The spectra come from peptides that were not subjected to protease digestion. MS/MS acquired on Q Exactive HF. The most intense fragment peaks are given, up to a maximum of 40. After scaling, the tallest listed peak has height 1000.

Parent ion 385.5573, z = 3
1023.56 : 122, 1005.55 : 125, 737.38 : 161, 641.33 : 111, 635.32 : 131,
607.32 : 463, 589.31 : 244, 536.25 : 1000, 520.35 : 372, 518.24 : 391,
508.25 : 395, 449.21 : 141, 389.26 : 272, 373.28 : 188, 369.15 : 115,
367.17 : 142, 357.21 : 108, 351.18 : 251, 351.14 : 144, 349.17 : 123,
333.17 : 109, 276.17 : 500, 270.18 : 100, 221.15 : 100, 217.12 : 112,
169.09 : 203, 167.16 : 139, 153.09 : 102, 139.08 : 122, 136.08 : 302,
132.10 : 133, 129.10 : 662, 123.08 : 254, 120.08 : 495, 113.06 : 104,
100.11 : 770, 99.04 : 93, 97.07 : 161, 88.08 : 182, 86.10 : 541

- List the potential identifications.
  {"YRESVFKLL": 0.99}

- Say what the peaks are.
  y1 = 132.10, y3 = 373.28, y4 = 520.35, b3 = 449.21, b4 = 536.25, b5 = 635.32, b8 = 1023.56, b4-18 = 518.24, b8-18 = 1005.55, a4 = 508.25, a5 = 607.32, FKL internal = 389.26, immonium L/I = 86.10, immonium F = 120.08, immonium Y = 136.08

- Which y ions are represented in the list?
  y1, y3 and y4.

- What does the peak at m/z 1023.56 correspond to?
  The ion observed at m/z 1023.56 is b8. It represents the first 8 residues (YRESVFKL), charge 1+.

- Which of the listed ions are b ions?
  b3, b4, b5 and b8.